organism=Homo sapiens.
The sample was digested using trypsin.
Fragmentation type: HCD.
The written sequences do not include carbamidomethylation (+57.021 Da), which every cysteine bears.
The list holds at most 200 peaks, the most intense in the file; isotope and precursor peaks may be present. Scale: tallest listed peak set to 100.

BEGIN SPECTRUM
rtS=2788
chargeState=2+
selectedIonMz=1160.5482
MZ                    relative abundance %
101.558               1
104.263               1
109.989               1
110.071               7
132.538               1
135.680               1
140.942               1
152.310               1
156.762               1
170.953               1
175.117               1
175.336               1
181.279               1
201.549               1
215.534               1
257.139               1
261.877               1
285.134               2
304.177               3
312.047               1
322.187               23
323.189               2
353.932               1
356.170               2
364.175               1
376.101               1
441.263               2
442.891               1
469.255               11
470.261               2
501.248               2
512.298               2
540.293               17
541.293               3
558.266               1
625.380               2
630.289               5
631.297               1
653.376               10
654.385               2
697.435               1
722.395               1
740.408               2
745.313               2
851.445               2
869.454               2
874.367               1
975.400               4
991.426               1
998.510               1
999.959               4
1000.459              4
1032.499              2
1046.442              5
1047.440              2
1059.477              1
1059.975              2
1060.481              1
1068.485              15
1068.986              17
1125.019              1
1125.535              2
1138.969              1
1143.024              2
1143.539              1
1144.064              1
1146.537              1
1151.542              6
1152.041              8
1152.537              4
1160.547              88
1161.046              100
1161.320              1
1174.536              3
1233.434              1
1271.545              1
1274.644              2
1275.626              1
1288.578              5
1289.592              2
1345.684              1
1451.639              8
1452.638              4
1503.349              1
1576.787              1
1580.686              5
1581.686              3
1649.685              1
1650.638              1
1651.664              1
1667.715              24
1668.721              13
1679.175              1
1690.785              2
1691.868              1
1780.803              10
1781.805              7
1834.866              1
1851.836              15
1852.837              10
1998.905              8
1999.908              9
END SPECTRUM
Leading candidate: ALHFAISEYNKATEDEYYR (0.99)
Share of listed intensity explained: 94%; Protein match: Cystatin-S (CST4, P01036); Residues: 47-65; Protein's organism: Homo sapiens
Peak identities: 175.12 y1; 501.25 y3; 630.29 y4; 745.31 y5; 874.37 y6; 975.40 y7; 1046.44 y8; 1174.54 y9; 1288.58 y10; 1451.64 y11; 1580.69 y12; 1667.72 y13; 1780.80 y14; 1851.84 y15; 1998.91 y16; 999.96 y16^2+; 1068.49 y17^2+; 1125.02 y18^2+; 322.19 b3; 469.26 b4; 540.29 b5; 653.38 b6; 740.41 b7; 869.45 b8; 1274.64 b11; 1345.68 b12; 1690.79 b15; 1271.55 y10-NH3; 1059.48 y17-H2O^2+; 1059.98 y17-NH3^2+; 304.18 b3-H2O; 722.40 b7-H2O; 851.45 b8-H2O; 441.26 a4; 512.30 a5; 625.38 a6; 1151.54 precursor-H2O^2+; 1160.55 precursor^2+; 257.14 internal HF-CO; 285.13 internal HF; 356.17 internal HFA; 110.07 imm(H); 323.19 b3 13C; 470.26 b4 13C; 541.29 b5 13C; 631.30 y4 13C; 654.39 b6 13C; 1000.46 y16^2+ 13C; 1047.44 y8 13C; 1060.48 y17-NH3^2+ 13C; 1068.99 y17^2+ 13C; 1152.04 precursor-H2O^2+ 13C; 1152.54 precursor-H2O^2+ 13C2; 1161.05 precursor^2+ 13C; 1289.59 y10 13C; 1452.64 y11 13C; 1581.69 y12 13C; 1668.72 y13 13C; 1781.81 y14 13C; 1852.84 y15 13C; 1999.91 y16 13C